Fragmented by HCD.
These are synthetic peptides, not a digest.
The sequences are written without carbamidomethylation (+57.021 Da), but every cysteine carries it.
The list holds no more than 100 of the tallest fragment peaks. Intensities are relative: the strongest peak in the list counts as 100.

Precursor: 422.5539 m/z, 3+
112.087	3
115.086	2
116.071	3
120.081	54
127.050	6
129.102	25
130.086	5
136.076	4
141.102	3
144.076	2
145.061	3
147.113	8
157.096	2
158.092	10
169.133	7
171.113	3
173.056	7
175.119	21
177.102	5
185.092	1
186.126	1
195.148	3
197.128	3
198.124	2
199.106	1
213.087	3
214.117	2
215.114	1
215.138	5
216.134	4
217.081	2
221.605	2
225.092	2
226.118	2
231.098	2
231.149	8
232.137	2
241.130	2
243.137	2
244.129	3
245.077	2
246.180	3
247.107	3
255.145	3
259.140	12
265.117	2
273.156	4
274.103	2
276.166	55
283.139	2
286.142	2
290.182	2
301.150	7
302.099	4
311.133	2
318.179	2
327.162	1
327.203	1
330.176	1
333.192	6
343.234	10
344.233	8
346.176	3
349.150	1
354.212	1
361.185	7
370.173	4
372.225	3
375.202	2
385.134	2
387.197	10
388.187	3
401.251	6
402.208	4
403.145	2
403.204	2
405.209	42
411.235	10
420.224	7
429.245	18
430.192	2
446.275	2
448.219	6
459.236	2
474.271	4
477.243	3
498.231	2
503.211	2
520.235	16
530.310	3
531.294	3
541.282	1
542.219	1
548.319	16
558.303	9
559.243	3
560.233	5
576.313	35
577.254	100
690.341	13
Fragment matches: 175.12 [y1]; 276.17 [y2]; 405.21 [y3]; 520.24 [y4]; 577.25 [y5]; 690.34 [y6]; 216.13 [b2]; 273.16 [b3]; 372.23 [b4]; 429.25 [b5]; 576.31 [b6]; 158.09 [y1-17]; 259.14 [y2-17]; 387.20 [y3-18]; 388.19 [y3-17]; 503.21 [y4-17]; 559.24 [y5-18]; 560.23 [y5-17]; 198.12 [b2-18]; 199.11 [b2-17]; 255.15 [b3-18]; 354.21 [b4-18]; 411.24 [b5-18]; 558.30 [b6-18]; 401.25 [a5]; 548.32 [a6]; 127.05 [int. SG-18]; 129.10 [int. GV-28]; 145.06 [int. SG]; 157.10 [int. GV]; 171.11 [int. LG]; 173.06 [int. GD]; 213.09 [int. ET-18]; 214.12 [int. GVG]; 217.08 [int. DE-28]; 226.12 [int. SGV-18]; 231.10 [int. ET]; 244.13 [int. SGV]; 245.08 [int. DE]; 286.14 [int. LGD]; 301.15 [int. SGVG]; 302.10 [int. GDE]; 318.18 [int. GFL]; 361.19 [int. GVGF]; 375.20 [int. GFLG]; 403.15 [int. GDET]; 112.09 [immonium R-17]; 120.08 [immonium F]
Call: KSGVGFLGDETR
P(correct): 0.99
Elemental formula: C54H88N16O19
Theoretical neutral mass: 1264.6412 Da
Precursor error: -1.0 ppm
Share of listed intensity explained: 77%
Bonds covered: 10 of 11